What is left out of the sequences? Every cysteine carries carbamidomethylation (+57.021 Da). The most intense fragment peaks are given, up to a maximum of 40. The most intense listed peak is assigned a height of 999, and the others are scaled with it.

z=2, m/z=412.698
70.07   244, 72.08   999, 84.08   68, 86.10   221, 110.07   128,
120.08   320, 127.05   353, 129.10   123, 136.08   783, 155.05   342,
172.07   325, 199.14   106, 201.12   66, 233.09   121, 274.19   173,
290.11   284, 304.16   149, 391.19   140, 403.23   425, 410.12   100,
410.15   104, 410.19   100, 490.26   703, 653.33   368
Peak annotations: y2 274.19, y3 403.23, y4 490.26, y5 653.33, b2 172.07, b2-NH3 155.05, Imm-V 72.08, Imm-Y 136.08
Putative peptide: GNYSERV, 0.98
Intensity explained: 61%
Bond coverage: 4 of 6
Precursor neutral mass: 823.381 Da
Termini: one end was not made by the enzyme
Stretches of unproven order: G1-N2, R6-V7

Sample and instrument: This one is from Homo sapiens. Sample details: material: neutrophil extracellular trap proteins (nuclease-released); treatment: PMA (phorbol 12-myristate 13-acetate); dose: 50 nM; time: 4 h stimulation; medium: RPMI 1640 with 2% human AB serum. Protein digestion was performed with trypsin. Which instrument? Q Exactive.